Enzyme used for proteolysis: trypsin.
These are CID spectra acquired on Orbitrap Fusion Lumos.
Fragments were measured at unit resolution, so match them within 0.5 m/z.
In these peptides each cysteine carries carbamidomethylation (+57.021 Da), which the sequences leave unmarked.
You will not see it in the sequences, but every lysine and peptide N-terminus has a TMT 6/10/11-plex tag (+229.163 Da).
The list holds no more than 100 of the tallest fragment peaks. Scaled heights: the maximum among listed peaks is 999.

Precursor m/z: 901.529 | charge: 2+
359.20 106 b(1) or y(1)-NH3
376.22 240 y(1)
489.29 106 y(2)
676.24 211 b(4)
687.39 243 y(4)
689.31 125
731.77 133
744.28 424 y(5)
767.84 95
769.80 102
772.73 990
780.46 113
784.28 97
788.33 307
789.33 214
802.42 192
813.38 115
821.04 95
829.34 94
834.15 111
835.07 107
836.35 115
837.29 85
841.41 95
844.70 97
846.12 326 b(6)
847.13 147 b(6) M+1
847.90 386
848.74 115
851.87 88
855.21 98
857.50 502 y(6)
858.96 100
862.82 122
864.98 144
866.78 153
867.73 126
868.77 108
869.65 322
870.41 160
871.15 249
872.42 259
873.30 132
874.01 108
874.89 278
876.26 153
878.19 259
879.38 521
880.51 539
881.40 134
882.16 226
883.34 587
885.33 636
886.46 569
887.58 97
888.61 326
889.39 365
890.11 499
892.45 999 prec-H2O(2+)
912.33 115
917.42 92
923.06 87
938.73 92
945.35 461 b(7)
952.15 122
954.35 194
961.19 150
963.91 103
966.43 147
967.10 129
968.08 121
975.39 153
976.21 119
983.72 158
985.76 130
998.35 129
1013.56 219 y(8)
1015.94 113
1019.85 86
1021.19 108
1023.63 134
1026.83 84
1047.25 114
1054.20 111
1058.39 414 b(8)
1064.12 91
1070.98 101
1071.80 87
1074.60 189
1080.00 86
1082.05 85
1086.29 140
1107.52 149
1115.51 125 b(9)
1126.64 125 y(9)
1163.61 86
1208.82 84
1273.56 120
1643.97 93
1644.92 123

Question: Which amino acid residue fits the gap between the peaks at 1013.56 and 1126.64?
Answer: The residue mass of leucine or isoleucine (L/I) is 113.08, which matches the gap of 113.08.

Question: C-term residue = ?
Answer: Residue: lysine (K).

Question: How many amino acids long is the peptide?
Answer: Length: 13 residues.

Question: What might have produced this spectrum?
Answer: EMGELGVLGPTIK, probability 0.99